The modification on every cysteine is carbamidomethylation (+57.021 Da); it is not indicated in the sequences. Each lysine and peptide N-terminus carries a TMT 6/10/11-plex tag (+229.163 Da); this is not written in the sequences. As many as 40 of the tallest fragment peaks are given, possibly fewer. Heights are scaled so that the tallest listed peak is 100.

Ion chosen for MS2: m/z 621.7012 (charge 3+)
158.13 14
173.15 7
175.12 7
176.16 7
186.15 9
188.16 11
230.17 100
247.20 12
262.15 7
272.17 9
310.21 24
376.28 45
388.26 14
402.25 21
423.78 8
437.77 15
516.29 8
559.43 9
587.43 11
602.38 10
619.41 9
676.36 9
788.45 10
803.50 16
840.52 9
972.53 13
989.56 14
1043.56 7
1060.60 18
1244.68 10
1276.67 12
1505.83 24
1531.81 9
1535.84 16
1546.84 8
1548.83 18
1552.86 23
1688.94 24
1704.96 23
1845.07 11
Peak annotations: y1+ (376.28); y3+ (619.41); y3++ (310.21); y7+ (989.56); y8+ (1060.60); y10+ (1276.67); b1+ (587.43); b3+ (803.50); b3++ (402.25); b4++ (437.77); b8+ (1244.68); y3-NH3+ (602.38); y5-NH3+ (788.45); y7-NH3+ (972.53); y8-NH3+ (1043.56); a1+ (559.43); whole tag (230.17)
First choice: KSEAPSGESRK
How sure: near certain
Modified residues: only the fixed ones | Chemical formula: C71[13C]12H142N19[15N]3O25 | Mass error: -0.7 ppm | Explained intensity: 54% | Bond coverage: 5 of 10 | Order not fixed by the main ion series: S2-E3, P5-E8, S9-R10

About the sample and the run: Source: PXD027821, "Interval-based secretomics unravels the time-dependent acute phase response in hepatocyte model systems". Source organism: Homo sapiens. The sample: material: secretome (cell culture supernatant). Digestion was done with trypsin. Instrument: Q Exactive.